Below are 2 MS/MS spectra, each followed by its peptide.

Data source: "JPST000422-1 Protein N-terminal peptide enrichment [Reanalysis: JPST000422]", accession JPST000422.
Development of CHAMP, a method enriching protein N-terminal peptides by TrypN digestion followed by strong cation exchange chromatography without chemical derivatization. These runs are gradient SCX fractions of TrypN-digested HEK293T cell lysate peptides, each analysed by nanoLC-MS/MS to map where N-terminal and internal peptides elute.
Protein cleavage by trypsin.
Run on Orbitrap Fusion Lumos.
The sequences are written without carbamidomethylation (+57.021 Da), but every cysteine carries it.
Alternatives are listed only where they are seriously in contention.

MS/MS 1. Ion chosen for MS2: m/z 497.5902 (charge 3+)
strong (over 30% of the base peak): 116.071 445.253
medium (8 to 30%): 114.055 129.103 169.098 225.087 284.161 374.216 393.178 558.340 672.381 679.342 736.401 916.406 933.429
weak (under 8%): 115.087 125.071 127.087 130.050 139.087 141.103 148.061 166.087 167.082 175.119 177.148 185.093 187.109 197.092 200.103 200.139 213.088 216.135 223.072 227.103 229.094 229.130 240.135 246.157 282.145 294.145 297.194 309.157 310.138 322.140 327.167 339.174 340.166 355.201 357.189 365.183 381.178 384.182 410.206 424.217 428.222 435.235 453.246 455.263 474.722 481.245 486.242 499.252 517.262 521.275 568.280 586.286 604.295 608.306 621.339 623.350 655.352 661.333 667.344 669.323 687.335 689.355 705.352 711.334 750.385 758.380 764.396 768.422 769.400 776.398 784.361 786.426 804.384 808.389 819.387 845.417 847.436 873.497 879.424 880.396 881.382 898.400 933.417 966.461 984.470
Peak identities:
175.119	y1+ +R
246.157	y2+ +A
374.216	y3+ +Q
445.253	y4+ +A
558.340	y5+ +I
672.381	y6+ +N
786.426	y7+ +N
130.050	b1+ +[+42.0106]-S
517.262	b5+
604.295	b6+ +S
819.387	b8+ +TN
933.429	b9+ +N
229.130	y2-NH3+
357.189	y3-NH3+
655.352	y6-NH3+
769.400	y7-NH3+
435.235	y8-H2O++
327.167	b3-H2O+
499.252	b5-H2O+
586.286	b6-H2O+
687.335	b7-H2O+
916.406	b9-NH3+
200.103	int AQ
216.135	int SK
229.094	int NN
Leading candidate: [+42.0106]-SSKTASTNNIAQAR - near certain, 99%
PTMs: acetylation on the N-terminus | Chemical formula: C59H103N21O24 | Theoretical neutral mass: 1489.7485 Da | Mass error: +0.2 ppm | Residues whose order the peaks leave open: S2-A5

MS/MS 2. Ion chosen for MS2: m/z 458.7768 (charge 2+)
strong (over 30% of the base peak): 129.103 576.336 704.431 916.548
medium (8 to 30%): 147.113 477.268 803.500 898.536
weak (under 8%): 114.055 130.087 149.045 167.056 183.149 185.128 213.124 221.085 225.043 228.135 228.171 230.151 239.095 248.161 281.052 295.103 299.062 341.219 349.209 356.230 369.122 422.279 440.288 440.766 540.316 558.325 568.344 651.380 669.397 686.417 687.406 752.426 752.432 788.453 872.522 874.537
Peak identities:
147.113	y1+ +K
248.161	y2+ +T
349.209	y3+ +T
477.268	y4+ +Q
576.336	y5+ +V
704.431	y6+ +K
803.500	y7+ +V
114.055	b1+ +[+42.0106]-A
213.124	b2+ +V
341.219	b3+ +K
440.288	b4+ +V
568.344	b5+ +Q
669.397	b6+ +T
129.103	y1-H2O+
130.087	y1-NH3+
230.151	y2-H2O+
558.325	y5-H2O+
686.417	y6-H2O+
687.406	y6-NH3+
422.279	b4-H2O+
651.380	b6-H2O+
752.432	b7-H2O+
185.128	a2+
916.548	p+
228.135	int VQ
228.171	int VK
356.230	int KVQ
Leading candidate: [+42.0106]-AVKVQTTK - near certain, 98%
PTMs: acetylation on the N-terminus | Chemical formula: C40H73N11O13 | Theoretical neutral mass: 915.5389 Da | Mass error: +0.1 ppm | Residues whose order the peaks leave open: none